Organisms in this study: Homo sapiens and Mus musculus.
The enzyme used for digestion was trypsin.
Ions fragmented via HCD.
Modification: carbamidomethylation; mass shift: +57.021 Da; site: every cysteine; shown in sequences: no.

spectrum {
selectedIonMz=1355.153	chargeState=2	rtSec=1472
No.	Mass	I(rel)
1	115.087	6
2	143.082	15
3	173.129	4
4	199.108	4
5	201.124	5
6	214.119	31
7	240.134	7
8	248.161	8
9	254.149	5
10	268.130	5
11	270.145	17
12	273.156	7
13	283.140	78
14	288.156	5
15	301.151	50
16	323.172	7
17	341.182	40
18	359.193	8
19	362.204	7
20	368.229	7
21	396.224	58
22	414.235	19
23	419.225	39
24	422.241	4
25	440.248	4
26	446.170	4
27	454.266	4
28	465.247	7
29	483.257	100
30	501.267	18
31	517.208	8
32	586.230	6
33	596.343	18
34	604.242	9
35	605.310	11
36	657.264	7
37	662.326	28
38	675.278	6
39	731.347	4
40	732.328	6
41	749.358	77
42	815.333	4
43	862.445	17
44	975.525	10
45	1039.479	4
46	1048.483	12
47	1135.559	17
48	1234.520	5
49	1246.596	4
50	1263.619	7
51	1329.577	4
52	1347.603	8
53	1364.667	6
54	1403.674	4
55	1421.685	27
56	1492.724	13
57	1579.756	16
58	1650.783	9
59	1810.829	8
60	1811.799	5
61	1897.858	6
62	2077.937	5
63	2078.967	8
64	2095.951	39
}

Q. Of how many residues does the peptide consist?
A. Its length is 26 residues.

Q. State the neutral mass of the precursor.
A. The expression (m/z − 1.00728) × 2 evaluates to 2708.291 Da.

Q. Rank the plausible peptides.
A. (carb)-VASISLPTSCASAGTQCLISGWGNTK
Match probability: 90%

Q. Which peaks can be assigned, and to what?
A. 115.087 a1, 143.082 b1, 173.129 int(SI-CO), 199.108 int(PT), 201.124 int(SI), 214.119 b2, 248.161 y2, 270.145 int(SIS-H2O), 273.156 a3, 283.140 b3-H2O, 288.156 int(SIS), 301.151 b3, 359.193 int(ASIS), 362.204 y3, 396.224 b4-H2O, 414.235 b4, 419.225 y4, 446.170 int(PTSC), 483.257 b5-H2O, 501.267 b5, 517.208 int(PTSCA), 596.343 b6-H2O, 604.242 int(PTSCAS), 605.310 y5, 662.326 y6, 731.347 y7-H2O, 732.328 y7-NH3, 749.358 y7, 862.445 y8, 975.525 y9, 1039.479 y20-H2O++, 1048.483 y20++, 1135.559 y10, 1246.596 y11-NH3, 1263.619 y11, 1364.667 y12, 1403.674 y13-H2O, 1421.685 y13, 1492.724 y14, 1579.756 y15, 1650.783 y16, 1810.829 y17, 1897.858 y18, 2077.937 y20-H2O, 2095.951 y20

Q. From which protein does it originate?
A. Serine protease 1 (PRSS1, P00760, Bos taurus), residues 123 to 148.